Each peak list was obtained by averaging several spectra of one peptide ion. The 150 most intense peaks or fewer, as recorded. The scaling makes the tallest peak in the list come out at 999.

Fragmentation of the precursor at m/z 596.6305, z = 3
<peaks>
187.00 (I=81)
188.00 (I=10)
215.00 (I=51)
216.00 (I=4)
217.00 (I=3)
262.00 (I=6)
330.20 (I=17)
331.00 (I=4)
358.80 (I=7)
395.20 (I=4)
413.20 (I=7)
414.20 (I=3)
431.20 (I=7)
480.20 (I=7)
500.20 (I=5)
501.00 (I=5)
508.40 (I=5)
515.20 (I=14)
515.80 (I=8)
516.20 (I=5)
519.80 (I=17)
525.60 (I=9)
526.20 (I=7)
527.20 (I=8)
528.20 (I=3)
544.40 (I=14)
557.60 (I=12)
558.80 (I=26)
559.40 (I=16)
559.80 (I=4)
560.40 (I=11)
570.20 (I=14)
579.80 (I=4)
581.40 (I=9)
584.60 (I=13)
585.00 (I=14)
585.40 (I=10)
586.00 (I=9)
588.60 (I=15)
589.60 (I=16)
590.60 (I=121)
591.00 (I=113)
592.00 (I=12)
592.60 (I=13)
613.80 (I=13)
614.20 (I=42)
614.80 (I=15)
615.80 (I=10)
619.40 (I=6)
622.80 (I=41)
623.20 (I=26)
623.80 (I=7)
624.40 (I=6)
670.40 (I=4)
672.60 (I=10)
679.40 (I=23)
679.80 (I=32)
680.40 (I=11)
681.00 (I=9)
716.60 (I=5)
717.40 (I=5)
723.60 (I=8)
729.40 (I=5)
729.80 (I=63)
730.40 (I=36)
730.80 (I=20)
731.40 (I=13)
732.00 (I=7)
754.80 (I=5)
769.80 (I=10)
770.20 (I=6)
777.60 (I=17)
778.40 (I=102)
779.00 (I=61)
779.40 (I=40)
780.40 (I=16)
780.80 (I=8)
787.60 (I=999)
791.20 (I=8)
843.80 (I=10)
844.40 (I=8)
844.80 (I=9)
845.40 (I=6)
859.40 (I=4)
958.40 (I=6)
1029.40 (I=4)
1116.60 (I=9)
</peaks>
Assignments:
| m/z | ion |
|---|---|
| 558.80 | y10++ |
| 622.80 | y11++ +Q |
| 679.80 | y12++ +L |
| 729.80 | y13++ +T |
| 787.60 | y14++ +D |
| 215.00 | b2 +TI |
| 778.40 | y14-H2O++ |
| 187.00 | a2 |
| 590.60 | p-H2O+++ |
Possible identities:
1. TIDTLQSALESETHSR (prob. 90%)
Mods: none | Formula: C73H122N22O30 | Explained intensity: 61% | Residues whose order the peaks leave open: T1-I2, S7-R16

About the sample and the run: Taxonomy: Danio rerio. Fragmented using CID. Fragment m/z values are accurate only to about 0.5.